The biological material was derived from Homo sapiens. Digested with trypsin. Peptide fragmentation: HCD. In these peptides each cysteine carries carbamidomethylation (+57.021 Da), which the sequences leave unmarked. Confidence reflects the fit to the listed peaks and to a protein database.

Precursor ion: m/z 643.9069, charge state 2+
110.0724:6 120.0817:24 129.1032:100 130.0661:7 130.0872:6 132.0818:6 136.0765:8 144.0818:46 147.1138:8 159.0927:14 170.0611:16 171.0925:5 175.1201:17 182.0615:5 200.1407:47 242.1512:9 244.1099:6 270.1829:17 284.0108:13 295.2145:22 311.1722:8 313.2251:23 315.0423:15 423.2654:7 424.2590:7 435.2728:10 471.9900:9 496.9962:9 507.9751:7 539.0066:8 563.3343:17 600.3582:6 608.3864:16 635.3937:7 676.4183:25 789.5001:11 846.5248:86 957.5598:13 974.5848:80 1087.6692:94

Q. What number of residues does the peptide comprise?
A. Length: 11 residues.

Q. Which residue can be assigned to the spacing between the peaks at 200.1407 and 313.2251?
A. Measured gap 113.0844 versus residue mass 113.0841: a match to leucine or isoleucine (L/I).

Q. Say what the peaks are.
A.
| m/z | ion |
|---|---|
| 120.0817 | imm. F |
| 175.1201 | y1 |
| 200.1407 | b2 |
| 242.1512 | int(LQ) |
| 295.2145 | b3-H2O |
| 313.2251 | b3 |
| 424.2590 | b4-NH3 |
| 435.2728 | y3 |
| 563.3343 | y4 |
| 608.3864 | y10++ |
| 635.3937 | precursor-NH3++ |
| 676.4183 | y5 |
| 789.5001 | y6 |
| 846.5248 | y7 |
| 957.5598 | y8-NH3 |
| 974.5848 | y8 |
| 1087.6692 | y9 |

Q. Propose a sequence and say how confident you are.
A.
1. AKLQGLLQFLR: confident, 99%